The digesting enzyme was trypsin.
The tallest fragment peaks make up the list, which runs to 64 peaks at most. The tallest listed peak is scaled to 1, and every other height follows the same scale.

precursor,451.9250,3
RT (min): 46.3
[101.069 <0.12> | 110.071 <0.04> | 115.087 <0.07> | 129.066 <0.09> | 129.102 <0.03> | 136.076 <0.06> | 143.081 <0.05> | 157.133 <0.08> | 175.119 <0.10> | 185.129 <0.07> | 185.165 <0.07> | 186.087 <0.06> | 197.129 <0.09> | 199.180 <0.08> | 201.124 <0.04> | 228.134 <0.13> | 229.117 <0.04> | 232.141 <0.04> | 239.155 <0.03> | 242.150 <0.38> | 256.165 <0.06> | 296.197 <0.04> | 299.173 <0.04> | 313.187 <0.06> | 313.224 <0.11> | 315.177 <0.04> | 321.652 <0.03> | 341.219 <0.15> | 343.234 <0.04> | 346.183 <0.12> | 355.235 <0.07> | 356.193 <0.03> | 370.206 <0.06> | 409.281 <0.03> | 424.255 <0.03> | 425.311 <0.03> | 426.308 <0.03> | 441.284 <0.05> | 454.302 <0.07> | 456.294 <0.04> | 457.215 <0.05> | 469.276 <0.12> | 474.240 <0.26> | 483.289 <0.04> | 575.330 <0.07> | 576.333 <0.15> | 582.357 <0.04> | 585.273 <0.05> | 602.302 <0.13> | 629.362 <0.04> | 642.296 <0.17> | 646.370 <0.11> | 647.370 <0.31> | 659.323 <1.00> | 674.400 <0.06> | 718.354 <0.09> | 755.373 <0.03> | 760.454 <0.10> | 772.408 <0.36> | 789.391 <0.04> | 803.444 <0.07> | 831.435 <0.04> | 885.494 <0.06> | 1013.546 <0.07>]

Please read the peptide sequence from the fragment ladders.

The precursor m/z of 451.9250 at charge 3+ translates to a neutral mass of 1352.753 Da.

y ladder from the C-terminus, baseline water + proton = 19.018:
y1 175.119: +156.101 = R
y2 232.141: +57.022 = G
y3 346.183: +114.042 = N
y4 474.240: +128.057 = Q
y5 602.302: +128.062 = Q
y6 659.323: +57.021 = G
y7 772.408: +113.085 = L/I
y8 885.494: +113.086 = L/I
y(n) 1013.546: +128.052 = a gap (could be Q, or A + G, in either order)
Subtract the last y ion from the whole peptide (MH+): 340.21 = an open gap

We read the b series from the N-terminus, starting from a proton (1.007):
b(n) 129.066: +128.059 = a gap (could be Q, or A + G, in either order)
b(n) 242.150: +113.084 = L/I
b(n) 341.219: +99.069 = V
b(n) 469.276: +128.057 = a gap (could be Q, or A + G, in either order)
b(n) 582.357: +113.081 = L/I

Result: <gap 128.059>LV<gap 128.057>LLGQQNGR, incomplete where a mass is shown. L = Leu or Ile.

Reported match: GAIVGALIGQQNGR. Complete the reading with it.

GA accounts for the 128.059 gap (calc. 128.059).
GA accounts for the 128.057 gap (calc. 128.059).
Whole peptide: calculated 1352.752 Da, measured 1352.753.

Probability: 0.99
Peak labels: y1 at 175.119, y2 at 232.141, y3 at 346.183, y4 at 474.240, y5 at 602.302, y6 at 659.323, y7 at 772.408, y8 at 885.494, y10 at 1013.546, b2 at 129.066, b3 at 242.150, b4 at 341.219, b6 at 469.276, b7 at 582.357, y4-NH3 at 457.215, y5-NH3 at 585.273, y6-NH3 at 642.296, y6-NH3(2+) at 321.652, y7-NH3 at 755.373, a4 at 313.224, a6 at 441.284, int. AI-CO at 157.133, int. AI at 185.129, int. GQ at 186.087, int. VGA at 228.134, int. IGQ at 299.173, int. GALI at 355.235